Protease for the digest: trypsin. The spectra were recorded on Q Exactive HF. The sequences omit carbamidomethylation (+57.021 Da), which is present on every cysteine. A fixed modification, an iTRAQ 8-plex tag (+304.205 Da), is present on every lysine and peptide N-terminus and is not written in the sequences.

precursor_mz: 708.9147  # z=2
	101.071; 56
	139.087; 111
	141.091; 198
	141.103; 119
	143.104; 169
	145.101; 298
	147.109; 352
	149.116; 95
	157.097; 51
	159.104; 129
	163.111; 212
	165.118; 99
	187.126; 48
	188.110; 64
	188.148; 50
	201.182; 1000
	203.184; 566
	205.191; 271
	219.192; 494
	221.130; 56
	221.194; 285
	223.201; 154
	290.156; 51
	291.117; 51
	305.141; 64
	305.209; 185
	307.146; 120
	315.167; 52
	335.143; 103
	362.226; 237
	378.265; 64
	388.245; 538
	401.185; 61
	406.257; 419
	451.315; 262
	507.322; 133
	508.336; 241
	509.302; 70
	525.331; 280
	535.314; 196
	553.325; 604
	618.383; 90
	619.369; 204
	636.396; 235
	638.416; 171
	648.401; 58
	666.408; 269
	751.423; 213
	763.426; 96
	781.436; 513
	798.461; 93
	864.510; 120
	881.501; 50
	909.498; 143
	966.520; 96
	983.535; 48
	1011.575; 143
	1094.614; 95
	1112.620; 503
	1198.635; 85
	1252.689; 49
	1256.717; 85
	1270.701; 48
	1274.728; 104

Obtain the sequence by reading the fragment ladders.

From precursor m/z 708.9147 and charge 2+, the neutral mass comes to 1415.815 Da.

Reading the y ions from the C-terminus, with water plus a proton (19.018) as the start:
y1 451.315: +432.297 = K(+304.21)
y2 508.336: +57.021 = G
y3 636.396: +128.060 = Q
y4 751.423: +115.027 = D
y5 864.510: +113.087 = L/I
y6 1011.575: +147.065 = F
The whole peptide (MH+) lies 405.25 above the last y ion, matching T with the terminal +304.21

b-ion ladder, read starting at the N-terminus, from a single proton (1.007):
b1 406.257: +405.250 = T with the terminal +304.21
b2 553.325: +147.068 = F
b3 666.408: +113.083 = L/I
b4 781.436: +115.028 = D
b5 909.498: +128.062 = Q
b6 966.520: +57.022 = G
From the final b ion to the whole peptide (MH+ minus water): 432.29 = K(+304.21)

Assigned peptide TFIDQGK, theoretical mass 1415.823 Da. The mass differences alone cannot distinguish L from I.

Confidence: 99%
Assigned peaks:
101.071  Imm-Q
305.209  tag ion
378.265  a1
406.257  b1
451.315  y1
508.336  y2
525.331  a2
535.314  b2-H2O
553.325  b2
618.383  y3-H2O
619.369  y3-NH3
636.396  y3
638.416  a3
648.401  b3-H2O
666.408  b3
751.423  y4
763.426  b4-H2O
781.436  b4
864.510  y5
881.501  a5
909.498  b5
966.520  b6
1011.575  y6